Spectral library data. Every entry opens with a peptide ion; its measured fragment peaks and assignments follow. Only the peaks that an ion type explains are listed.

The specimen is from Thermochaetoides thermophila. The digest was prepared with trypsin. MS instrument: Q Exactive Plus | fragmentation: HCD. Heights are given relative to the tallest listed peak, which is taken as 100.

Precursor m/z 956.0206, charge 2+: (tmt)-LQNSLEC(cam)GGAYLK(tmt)
136.075	7	immonium Y
230.169	100	tag ion
315.258	26	a1
343.253	50	b1
376.274	80	y1
443.316	8	a2
471.312	42	b2
489.358	40	y2
557.360	9	a3
585.354	29	b3
644.391	10	a4
652.422	33	y3
672.386	35	b4
723.459	12	y4
757.476	12	a5
767.458	5	b5-H2O
780.480	17	y5
785.471	30	b5
837.502	31	y6
886.520	9	a6
914.512	51	b6
947.016	26	precursor-H2O++
947.512	73	precursor-NH3++
997.532	45	y7
1046.545	7	a7
1074.542	19	b7
1108.562	6	y8-H2O
1126.572	35	y8
1131.566	9	b8
1188.582	15	b9
1231.621	8	a10
1239.656	16	y9
1259.622	26	b10
1326.688	17	y10
1394.682	5	a11
1422.687	24	b11
1440.731	17	y11
1535.772	13	b12
1551.765	8	y12-NH3
1568.788	12	y12
Assignment confidence: very high

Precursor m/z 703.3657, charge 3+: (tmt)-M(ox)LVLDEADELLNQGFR
102.055	17	immonium E
120.080	5	immonium F
175.118	21	y1
187.071	6	internal AD
217.081	8	internal DE-CO
229.118	15	internal LD
230.170	11	tag ion
245.076	48	internal DE
298.102	6	internal DEA-H2O
316.113	15	internal DEA
322.186	7	y2
358.160	11	internal LDE
377.204	10	b1
379.208	19	y3
431.140	8	internal DEAD
490.241	7	y4-NH3
490.289	28	b2
507.266	18	y4
525.359	12	b3-CH4SO
589.357	76	b3
604.283	12	y5-NH3
621.309	89	y5
638.443	9	b4-CH4SO
717.368	10	y6-NH3
734.393	100	y6
753.469	24	b5-CH4SO
817.469	53	b5
830.451	5	y7-NH3
847.477	43	y7
882.511	12	b6-CH4SO
946.510	34	b6
953.553	6	b7-CH4SO
958.508	7	y8-H2O
976.519	22	y8
1017.546	17	b7
1068.576	12	b8-CH4SO
1091.545	28	y9
1132.573	17	b8
1162.584	9	y10
1197.617	8	b9-CH4SO
1261.616	19	b9
Assignment confidence: very high

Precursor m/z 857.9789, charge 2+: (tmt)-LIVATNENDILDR
158.092	8	y1-NH3
175.118	88	y1
230.169	89	tag ion
273.117	11	y2-NH3
315.258	30	a1
343.253	100	b1
386.202	8	y3-NH3
403.228	11	y3
428.342	19	a2
456.336	90	b2
516.311	68	y4
527.411	8	a3
555.405	72	b3
626.442	41	b4
631.339	6	y5
727.488	25	b5
745.381	24	y6
841.535	12	b6
848.973	23	precursor-H2O++
849.466	50	precursor-NH3++
874.429	6	y7
970.581	20	b7
988.467	15	y8
1084.615	6	b8
1089.508	31	y9
1160.551	72	y10
1181.631	8	b9-H2O
1182.619	8	b9-NH3
1199.641	55	b9
1259.620	95	y11
1312.723	8	b10
1372.703	80	y12
1540.828	26	b12
Assignment confidence: very high